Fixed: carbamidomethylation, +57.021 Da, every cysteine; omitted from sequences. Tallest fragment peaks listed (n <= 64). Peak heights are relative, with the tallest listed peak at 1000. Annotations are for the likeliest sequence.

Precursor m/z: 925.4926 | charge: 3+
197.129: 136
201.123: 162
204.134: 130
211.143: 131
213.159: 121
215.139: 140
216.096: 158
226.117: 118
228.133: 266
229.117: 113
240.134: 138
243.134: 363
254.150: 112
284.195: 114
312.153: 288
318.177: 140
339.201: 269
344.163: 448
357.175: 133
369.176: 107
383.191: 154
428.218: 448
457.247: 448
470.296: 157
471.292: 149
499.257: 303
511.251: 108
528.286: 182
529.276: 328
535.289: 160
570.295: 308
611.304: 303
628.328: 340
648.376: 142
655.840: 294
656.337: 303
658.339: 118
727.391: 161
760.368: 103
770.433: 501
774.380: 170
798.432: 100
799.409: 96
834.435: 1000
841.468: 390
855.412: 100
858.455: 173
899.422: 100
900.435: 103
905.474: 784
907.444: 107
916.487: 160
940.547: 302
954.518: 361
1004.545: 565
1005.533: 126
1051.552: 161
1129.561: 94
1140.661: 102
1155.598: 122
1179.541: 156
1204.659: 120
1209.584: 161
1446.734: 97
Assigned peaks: y4 at 535.289, y5 at 648.376, y7 at 834.435, y8 at 905.474, y9 at 1004.545, y11 at 1204.659, b2 at 243.134, b3 at 357.175, b6 at 628.328, b7 at 727.391, b9 at 954.518, y4-CH4SO at 471.292, y7-CH4SO at 770.433, y9-CH4SO at 940.547, y11-CH4SO at 1140.661, y12-H2O++ at 658.339, b5-H2O at 511.251, b6-NH3 at 611.304, a2 at 215.139, internal VAG at 228.133, internal LVA at 284.195
Proposed sequence: LENTAVVQVMATALESLVAGEIM(+15.99)QLK [90%]
Formula: C120H208N30O40S2; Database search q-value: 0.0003; Precursor neutral mass: 2773.456 Da; Order not shown by the fragments: L1-E2, T4-V6, Q8-V9, M10-E15, S16-L17, G20-E21, M23-K26

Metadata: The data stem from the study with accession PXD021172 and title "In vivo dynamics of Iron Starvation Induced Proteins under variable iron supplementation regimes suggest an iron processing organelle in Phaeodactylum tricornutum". The sample analysed here came from Phaeodactylum tricornutum. Experimental condition: material: cells. Digest: trypsin. Acquired on Q Exactive Plus.